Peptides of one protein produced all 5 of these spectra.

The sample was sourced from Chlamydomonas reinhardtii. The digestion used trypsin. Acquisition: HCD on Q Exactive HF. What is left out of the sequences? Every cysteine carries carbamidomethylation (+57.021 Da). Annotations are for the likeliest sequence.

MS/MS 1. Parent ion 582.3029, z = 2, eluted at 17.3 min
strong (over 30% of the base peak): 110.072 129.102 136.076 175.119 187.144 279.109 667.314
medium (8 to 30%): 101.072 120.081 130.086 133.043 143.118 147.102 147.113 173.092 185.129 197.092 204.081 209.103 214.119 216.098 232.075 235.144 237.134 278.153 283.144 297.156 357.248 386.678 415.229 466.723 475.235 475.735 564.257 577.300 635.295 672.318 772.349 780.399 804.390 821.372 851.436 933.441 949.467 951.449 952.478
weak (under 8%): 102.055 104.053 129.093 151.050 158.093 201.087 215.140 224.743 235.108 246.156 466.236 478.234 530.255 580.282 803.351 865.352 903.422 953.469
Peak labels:
Imm-E	102.06
Imm-M	104.05
y1-H2O	129.10
y1-NH3	130.09
y1	147.11
a2	187.14
b2	215.14
y2	278.15
y8-H2O(2+)	466.24
y8-NH3(2+)	466.72
y8(2+)	475.24
y8(2+) M+1	475.74
y4	478.23
y5	577.30
y7	821.37
y8	949.47
Proposed sequence: TLKEDVAEMK, probability 99%

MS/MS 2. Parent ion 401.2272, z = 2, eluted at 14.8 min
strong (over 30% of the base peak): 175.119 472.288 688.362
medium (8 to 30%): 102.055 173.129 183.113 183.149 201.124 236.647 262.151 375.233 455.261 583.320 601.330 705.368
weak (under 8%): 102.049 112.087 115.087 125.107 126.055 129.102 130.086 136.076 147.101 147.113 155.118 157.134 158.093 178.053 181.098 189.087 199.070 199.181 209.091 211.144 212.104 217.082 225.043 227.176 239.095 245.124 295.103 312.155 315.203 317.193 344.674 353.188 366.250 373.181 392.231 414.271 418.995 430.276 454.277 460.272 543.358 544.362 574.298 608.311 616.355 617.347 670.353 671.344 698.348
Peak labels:
Imm-E	102.06
Imm-R-NH3	112.09
y1-NH3	158.09
a2	173.13
y1	175.12
b2-H2O	183.11
internal-PL-CO	183.15
internal-SE-CO	189.09
internal-SE-H2O	199.07
b2	201.12
internal-PL	211.14
internal-SE	217.08
y4(2+)	236.65
y2-NH3	245.12
y2	262.15
b3-H2O	312.16
y3	375.23
y4-H2O	454.28
y4-NH3	455.26
y4	472.29
y5-H2O	583.32
y5	601.33
y6-H2O	670.35
y6	688.36
Proposed sequence: LSEPLSR, probability 99%

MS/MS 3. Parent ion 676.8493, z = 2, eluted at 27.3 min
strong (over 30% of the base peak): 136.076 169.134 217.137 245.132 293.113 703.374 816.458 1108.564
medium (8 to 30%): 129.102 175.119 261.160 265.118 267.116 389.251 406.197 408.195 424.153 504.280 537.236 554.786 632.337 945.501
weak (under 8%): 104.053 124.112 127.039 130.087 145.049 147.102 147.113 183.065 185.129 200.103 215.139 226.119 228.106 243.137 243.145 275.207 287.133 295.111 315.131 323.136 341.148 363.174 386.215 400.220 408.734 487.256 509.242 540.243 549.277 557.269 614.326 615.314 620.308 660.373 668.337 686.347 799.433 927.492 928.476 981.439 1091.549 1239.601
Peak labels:
Imm-M	104.05
y1-H2O	129.10
y1-NH3	130.09
Imm-Y	136.08
y1	147.11
internal-IA	185.13
internal-AQ	200.10
a2	217.14
internal-NK	243.15
b2	245.13
internal-YE-CO	265.12
internal-MY-CO	267.12
y2	275.21
internal-YE	293.11
internal-MY	295.11
internal-AQD	315.13
y3	389.25
y7-NH3(2+)	400.22
internal-YEI	406.20
b3	408.20
y7(2+)	408.73
internal-MYE	424.15
y4-NH3	487.26
y4	504.28
a4	509.24
b4	537.24
y9(2+)	554.79
y5-H2O	614.33
y5-NH3	615.31
y10(2+)	620.31
y5	632.34
parent-NH3(2+)	668.34
y6-NH3	686.35
y6	703.37
y7-NH3	799.43
y7	816.46
y8-H2O	927.49
y8-NH3	928.48
y8	945.50
y9	1108.56
y10	1239.60
Proposed sequence: LMYEIAQDNKK, probability 99%

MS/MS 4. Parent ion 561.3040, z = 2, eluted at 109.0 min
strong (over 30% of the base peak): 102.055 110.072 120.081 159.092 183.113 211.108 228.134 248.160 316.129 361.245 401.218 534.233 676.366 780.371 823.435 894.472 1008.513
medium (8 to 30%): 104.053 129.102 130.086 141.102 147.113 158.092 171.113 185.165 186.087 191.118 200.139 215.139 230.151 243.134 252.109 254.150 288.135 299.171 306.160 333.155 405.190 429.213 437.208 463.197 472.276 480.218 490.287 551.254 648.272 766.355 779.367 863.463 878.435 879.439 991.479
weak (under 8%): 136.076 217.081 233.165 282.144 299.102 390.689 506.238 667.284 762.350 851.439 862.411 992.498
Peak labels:
Imm-E	102.06
Imm-F	120.08
y1-H2O	129.10
y1-NH3	130.09
y1	147.11
internal-NA-CO	158.09
Imm-W	159.09
internal-NA	186.09
a2	200.14
b2-NH3	211.11
internal-IT	215.14
b2	228.13
y2-H2O	230.15
internal-EI	243.13
y2	248.16
b3-NH3	282.14
internal-WE-CO	288.14
b3	299.17
internal-WE	316.13
internal-NAF	333.16
y3	361.25
internal-AFW	405.19
b4-NH3	429.21
internal-FWE	463.20
y4-H2O	472.28
y4	490.29
internal-AFWE	534.23
y5	676.37
y6	823.44
y7	894.47
y8-NH3	991.48
y8	1008.51
Proposed sequence: INAFWEITK, probability 99%

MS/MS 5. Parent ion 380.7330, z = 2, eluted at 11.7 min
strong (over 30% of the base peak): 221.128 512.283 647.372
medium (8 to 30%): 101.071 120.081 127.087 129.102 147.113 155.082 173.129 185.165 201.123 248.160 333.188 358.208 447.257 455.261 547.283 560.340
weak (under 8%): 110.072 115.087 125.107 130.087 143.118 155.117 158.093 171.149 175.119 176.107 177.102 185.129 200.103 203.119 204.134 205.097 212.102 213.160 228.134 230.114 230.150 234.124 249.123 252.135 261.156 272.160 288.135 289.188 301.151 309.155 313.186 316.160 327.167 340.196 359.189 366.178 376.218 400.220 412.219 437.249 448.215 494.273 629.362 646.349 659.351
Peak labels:
Imm-Q	101.07
y1-H2O	129.10
y1-NH3	130.09
y1	147.11
a2	173.13
b2	201.12
y2-H2O	230.15
y2	248.16
y5-NH3(2+)	272.16
internal-AQT	301.15
internal-LAQ	313.19
y3-H2O	358.21
y3-NH3	359.19
y3	376.22
internal-SLAQ	400.22
y4	447.26
y5	560.34
y6-H2O	629.36
y6	647.37
Proposed sequence: LSLAQTK, probability 99%
Apparently also in the isolation window: TFGPPGGK (2+), giving y2 204.13, b2 249.12, y3 261.16, y5 455.26, y6 512.28, y7 659.35

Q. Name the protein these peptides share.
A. Dynein regulatory complex subunit 4 (DRC4, Q7XJ96).

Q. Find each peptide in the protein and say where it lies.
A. INAFWEITK (58-66), TLKEDVAEMK (249-258), LMYEIAQDNKK (267-277), LSEPLSR (278-284), LSLAQTK (304-310).

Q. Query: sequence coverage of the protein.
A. 44 of 471 residues (9%).